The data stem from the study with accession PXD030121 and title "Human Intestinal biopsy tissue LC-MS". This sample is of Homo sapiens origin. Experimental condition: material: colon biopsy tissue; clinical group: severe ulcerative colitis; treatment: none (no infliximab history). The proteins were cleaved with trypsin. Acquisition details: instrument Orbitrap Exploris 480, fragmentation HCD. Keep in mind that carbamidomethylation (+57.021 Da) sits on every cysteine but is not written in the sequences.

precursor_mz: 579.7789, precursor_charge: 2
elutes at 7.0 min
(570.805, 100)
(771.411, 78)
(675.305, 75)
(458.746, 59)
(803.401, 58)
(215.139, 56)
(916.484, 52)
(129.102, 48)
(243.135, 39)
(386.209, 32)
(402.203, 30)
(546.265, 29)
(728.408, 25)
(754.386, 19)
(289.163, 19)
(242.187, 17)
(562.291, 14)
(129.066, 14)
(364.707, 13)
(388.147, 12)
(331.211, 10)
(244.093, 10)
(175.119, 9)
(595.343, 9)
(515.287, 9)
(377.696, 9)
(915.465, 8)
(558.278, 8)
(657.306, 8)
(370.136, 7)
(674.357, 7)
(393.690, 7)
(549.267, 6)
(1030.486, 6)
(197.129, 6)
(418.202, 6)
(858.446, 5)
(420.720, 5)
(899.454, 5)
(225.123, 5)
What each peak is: 386.209 y3 | 289.163 y2 | 244.093 b2 | 175.119 y1 | 915.465 y9 | 1030.486 y10
Peptide matches: {"QDAAGKDSPNR": "90%"}
Modified residues: none
Theoretical neutral mass: 1157.5425 Da
Error: +0.6 ppm
Share of listed intensity explained: 9%
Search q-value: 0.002
Source protein: Signal-induced proliferation-associated 1-like protein 3 (SIPA1L3, O60292)
Species: Homo sapiens
Further peaks fit a co-eluting peptide: EILKEQENR, 2+, precursor 579.81. Ions: 243.135 b2 | 418.202 y3 | 546.265 y4 | 675.305 y5 | 803.401 y6 | 916.484 y7